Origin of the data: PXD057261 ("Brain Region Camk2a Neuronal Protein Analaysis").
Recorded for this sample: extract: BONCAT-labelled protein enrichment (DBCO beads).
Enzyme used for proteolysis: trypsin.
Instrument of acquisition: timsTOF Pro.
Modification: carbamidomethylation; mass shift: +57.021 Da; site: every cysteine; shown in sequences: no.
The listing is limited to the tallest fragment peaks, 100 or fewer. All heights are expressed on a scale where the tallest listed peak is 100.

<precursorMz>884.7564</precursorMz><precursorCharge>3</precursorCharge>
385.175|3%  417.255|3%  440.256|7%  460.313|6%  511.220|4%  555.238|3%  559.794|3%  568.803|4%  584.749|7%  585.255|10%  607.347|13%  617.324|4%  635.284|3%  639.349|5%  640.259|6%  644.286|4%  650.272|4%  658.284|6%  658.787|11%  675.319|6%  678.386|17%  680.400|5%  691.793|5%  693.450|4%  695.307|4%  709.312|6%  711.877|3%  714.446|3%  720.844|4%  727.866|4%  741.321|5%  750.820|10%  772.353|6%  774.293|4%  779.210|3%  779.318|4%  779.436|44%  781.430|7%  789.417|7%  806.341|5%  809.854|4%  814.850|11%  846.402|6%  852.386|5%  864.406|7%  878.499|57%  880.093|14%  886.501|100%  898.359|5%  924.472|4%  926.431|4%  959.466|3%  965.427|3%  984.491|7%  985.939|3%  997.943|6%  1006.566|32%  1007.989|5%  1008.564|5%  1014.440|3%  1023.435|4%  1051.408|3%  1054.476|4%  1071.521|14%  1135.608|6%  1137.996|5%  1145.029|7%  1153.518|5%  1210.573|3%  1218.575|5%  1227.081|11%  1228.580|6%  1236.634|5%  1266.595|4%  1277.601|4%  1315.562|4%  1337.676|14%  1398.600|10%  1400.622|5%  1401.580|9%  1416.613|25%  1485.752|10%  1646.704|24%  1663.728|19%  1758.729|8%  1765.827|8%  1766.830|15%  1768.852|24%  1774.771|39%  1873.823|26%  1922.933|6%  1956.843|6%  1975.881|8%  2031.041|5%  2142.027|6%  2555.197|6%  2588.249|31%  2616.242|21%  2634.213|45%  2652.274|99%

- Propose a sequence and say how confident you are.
  VTYM(ox)EEERNFTTEQVTAM(ox)LLSK
Confidence: almost certain, 99%

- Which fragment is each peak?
  460.313 (y4); 607.347 (y5 +M(ox)); 678.386 (y6 +A); 779.436 (y7 +T); 878.499 (y8 +V); 1006.566 (y9 +Q); 1135.608 (y10 +E); 1236.634 (y11 +T); 1337.676 (y12 +T); 2142.027 (y18); 1071.521 (y18++); 1145.029 (y19++ +M(ox)); 511.220 (b4); 640.259 (b5 +E); 898.359 (b7 +EE); 584.749 (b9++ +RN); 1315.562 (b10 +F); 658.284 (b10++); 1416.613 (b11 +T); 1646.704 (b13 +TE); 1774.771 (b14 +Q); 1873.823 (b15 +V); 1153.518 (b19++); 559.794 (y10-NH3++); 1398.600 (b11-H2O); 750.820 (b12-NH3++); 814.850 (b13-H2O++); 1956.843 (b16-H2O); 1014.440 (b17-H2O++); 585.255 (b9++ M+1)

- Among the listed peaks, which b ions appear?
  b4, b5, b7, b9, b10, b11, b13, b14, b15 and b19.